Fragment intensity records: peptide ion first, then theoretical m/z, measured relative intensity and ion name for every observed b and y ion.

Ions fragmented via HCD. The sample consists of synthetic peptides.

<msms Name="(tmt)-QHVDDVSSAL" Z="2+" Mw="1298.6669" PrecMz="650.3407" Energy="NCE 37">
<Mz>132.102 203.139 358.229 412.709 462.243 495.288 505.759 549.275 594.356 709.383 824.410 923.478 1010.510</Mz>
<ab>400 600 500 9999 1800 1899 800 200 700 500 1800 400 100</ab>
<annotation>"y1" "y2" "b1" "b5^2+" "b6^2+" "b2" "b7^2+" "b8^2+" "b3" "b4" "b5" "b6" "b7"</annotation>
</msms>

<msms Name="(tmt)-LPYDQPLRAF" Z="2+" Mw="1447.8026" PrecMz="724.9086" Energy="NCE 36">
<Mz>166.086 237.123 343.254 393.224 440.307 553.785 603.361 606.851 642.369 718.397 731.420 846.447 943.509 1009.510 1056.593 1106.563</Mz>
<ab>200 100 6098 300 200 200 2099 1000 200 5600 7997 3200 100 600 300 9999</ab>
<annotation>"y1" "y2" "b1" "y3" "b2" "y9^2+" "y5" "b8^2+" "b9^2+" "b4" "y6" "y7" "b6" "y8" "b7" "y9"</annotation>
</msms>

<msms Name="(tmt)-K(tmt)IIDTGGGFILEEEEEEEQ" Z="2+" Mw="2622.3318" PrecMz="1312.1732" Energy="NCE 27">
<Mz>147.076 276.119 405.162 534.204 587.428 663.247 674.405 700.512 730.948 787.490 792.289 813.596 852.011 916.532 921.332 928.623 981.053 1029.671 1045.575 1050.375 1086.692 1110.096 1143.714 1163.459 1174.617 1200.735 1239.139 1347.804 1460.888 1573.972 1703.014 1832.057</Mz>
<ab>800 600 400 700 2300 900 2600 1800 4499 3000 600 3200 4599 4599 1100 9999 5097 1600 6098 500 1000 5898 800 1200 8100 1100 7900 2199 2900 1500 900 300</ab>
<annotation>"y1" "y2" "y3" "y4" "b1" "y5" "b9^2+" "b2" "b10^2+" "b11^2+" "y6" "b3" "b12^2+" "b13^2+" "y7" "b4" "b14^2+" "b5" "b15^2+" "y8" "b6" "b16^2+" "b7" "y9" "b17^2+" "b8" "b18^2+" "b9" "b10" "b11" "b12" "b13"</annotation>
</msms>

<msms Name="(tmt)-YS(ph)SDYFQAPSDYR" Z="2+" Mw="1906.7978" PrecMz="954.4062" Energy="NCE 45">
<Mz>175.119 338.182 393.234 637.294 708.331 762.291 836.390 1146.521</Mz>
<ab>3300 9999 1300 600 300 100 100 400</ab>
<annotation>"y1" "y2" "b1" "y5" "y6" "b4" "y7" "y9"</annotation>
</msms>